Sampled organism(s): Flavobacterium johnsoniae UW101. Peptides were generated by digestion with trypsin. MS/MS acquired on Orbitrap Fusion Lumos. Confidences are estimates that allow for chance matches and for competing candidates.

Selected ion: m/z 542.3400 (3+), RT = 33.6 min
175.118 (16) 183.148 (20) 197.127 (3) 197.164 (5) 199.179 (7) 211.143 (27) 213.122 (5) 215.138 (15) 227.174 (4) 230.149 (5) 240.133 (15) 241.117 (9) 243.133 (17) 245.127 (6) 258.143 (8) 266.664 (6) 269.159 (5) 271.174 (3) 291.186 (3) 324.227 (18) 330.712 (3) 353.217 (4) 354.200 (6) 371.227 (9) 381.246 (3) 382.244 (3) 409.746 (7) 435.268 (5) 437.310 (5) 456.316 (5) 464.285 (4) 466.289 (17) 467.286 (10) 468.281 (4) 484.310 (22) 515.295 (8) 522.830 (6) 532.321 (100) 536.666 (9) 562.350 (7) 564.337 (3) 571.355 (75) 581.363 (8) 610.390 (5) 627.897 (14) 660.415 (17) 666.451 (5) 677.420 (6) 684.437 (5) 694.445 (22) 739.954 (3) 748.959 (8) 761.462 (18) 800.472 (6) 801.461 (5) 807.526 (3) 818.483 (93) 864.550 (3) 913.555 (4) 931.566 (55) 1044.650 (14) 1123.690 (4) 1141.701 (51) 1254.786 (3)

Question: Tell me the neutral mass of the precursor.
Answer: The expression (m/z − 1.00728) × 3 evaluates to 1623.998 Da.

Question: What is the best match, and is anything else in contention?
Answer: KEILPLLGTKPFIR
Match confidence: secure
Alternative assignments: none

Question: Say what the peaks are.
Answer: y4 (532.321), y7 (818.483), y10++ (571.355), y8 (931.566), y10 (1141.701), int(LP) (211.143), b4 (484.310), b6 (694.445), int(LP-CO) (183.148), y6 (761.462), int(ILP) (324.227), y8++ (466.289), y5 (660.415), int(EI) (243.133), y1 (175.118), int(EI-CO) (215.138), b2-H2O (240.133), y9 (1044.650), y11++ (627.897), b4-NH3 (467.286), b2-NH3 (241.117), b3 (371.227), parent-NH3+++ (536.666), b5 (581.363), b2 (258.143), y4-NH3 (515.295), y13++ (748.959), y7++ (409.746), int(IL-CO) (199.179), y10-H2O++ (562.350), b3-NH3 (354.200), y7-H2O (800.472), y9++ (522.830), int(PF) (245.127), b6-NH3 (677.420), y4++ (266.664), y7-NH3 (801.461), a2 (230.149), int(PLLGTK) (610.390), y12++ (684.437), y3 (435.268), int(ILPL) (437.310), a4 (456.316), a6 (666.451), int(IL) (227.174), y8-H2O (913.555), b3-H2O (353.217), y10-H2O (1123.690), b5-NH3 (564.337), b5++ (291.186), b8 (864.550), y13-H2O++ (739.954), y5++ (330.712), y2-NH3 (271.174), b7 (807.526), y11 (1254.786), int(PLLG) (381.246)

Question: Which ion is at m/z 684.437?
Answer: m/z 684.437 = y12++; the last 12 residues (ILPLLGTKPFIR), charge 2+.